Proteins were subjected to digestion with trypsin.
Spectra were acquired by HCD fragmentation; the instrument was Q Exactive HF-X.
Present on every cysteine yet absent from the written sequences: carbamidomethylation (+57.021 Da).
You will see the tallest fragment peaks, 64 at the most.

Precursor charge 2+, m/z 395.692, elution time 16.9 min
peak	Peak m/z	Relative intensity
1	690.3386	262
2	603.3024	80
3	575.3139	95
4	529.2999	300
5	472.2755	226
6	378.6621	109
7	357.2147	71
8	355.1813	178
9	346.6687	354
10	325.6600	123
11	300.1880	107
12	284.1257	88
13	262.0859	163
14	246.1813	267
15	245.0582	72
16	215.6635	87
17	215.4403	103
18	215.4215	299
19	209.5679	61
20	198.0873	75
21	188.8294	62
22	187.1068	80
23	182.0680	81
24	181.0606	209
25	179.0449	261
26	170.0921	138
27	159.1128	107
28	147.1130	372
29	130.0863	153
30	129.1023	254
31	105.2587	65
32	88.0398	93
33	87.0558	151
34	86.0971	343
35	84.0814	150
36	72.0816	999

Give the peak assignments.
147.1130 is y1; 246.1813 is y2; 472.2755 is y4; 529.2999 is y5; 262.0859 is b2; 129.1023 is y1-H2O; 130.0863 is y1-NH3; 357.2147 is y3-H2O; 198.0873 is b2-CH4SO; 245.0582 is b2-NH3; 87.0558 is a1; 284.1257 is GPE internal; 72.0816 is immonium V; 84.0814 is immonium K-NH3

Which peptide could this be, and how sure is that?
{"NM(+15.99)GPEVK": "confident"}

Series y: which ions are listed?
y1, y2, y4 and y5.